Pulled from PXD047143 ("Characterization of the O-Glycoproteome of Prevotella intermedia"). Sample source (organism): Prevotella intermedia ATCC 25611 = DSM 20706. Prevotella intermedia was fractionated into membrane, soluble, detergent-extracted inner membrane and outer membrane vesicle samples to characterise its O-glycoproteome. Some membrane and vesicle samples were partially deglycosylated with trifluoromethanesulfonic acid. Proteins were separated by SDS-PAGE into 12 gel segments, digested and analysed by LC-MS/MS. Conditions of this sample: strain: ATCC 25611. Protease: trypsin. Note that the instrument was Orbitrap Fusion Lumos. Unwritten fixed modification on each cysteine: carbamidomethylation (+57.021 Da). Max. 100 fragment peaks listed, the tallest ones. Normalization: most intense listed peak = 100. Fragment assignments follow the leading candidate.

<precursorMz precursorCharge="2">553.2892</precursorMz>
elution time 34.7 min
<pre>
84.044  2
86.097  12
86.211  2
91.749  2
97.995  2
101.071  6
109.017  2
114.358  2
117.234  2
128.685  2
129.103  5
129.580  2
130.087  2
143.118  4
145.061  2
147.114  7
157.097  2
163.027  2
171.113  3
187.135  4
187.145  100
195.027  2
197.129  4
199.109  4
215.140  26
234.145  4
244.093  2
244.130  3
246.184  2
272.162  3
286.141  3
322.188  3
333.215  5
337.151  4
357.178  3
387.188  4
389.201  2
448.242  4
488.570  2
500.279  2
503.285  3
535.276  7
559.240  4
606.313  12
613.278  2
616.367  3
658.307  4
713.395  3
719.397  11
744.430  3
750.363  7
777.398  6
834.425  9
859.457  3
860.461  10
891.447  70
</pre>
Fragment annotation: 86.097 [imm L/I], 129.103 [y1-H2O], 130.087 [y1-NH3], 143.118 [internal LG-CO], 147.114 [y1], 171.113 [internal LG], 187.145 [a2], 197.129 [b2-H2O], 215.140 [b2], 234.145 [y2], 272.162 [b3], 286.141 [internal LGD], 333.215 [y3], 357.178 [internal GDLA], 387.188 [b4], 448.242 [y4], 500.279 [b5], 535.276 [y5], 606.313 [y6], 719.397 [y7], 834.425 [y8], 891.447 [y9]
Best match: TLGDLASDVSK - very strong
Modifications: none; Chemical formula: C46H80N12O19; Calculated monoisotopic mass: 1104.5663 Da; Error: -2.2 ppm; Share of listed intensity explained: 74%; Species: Prevotella intermedia; Observed mass: 1104.564 Da; Order not fixed by the main ion series: T1-L2
Another precursor seems to contribute: SGVDQLADAVK [z=2] - 145.061 [b2], 244.130 [b3], 246.184 [y2], 503.285 [y5], 616.367 [y6], 744.430 [y7], 859.457 [y8]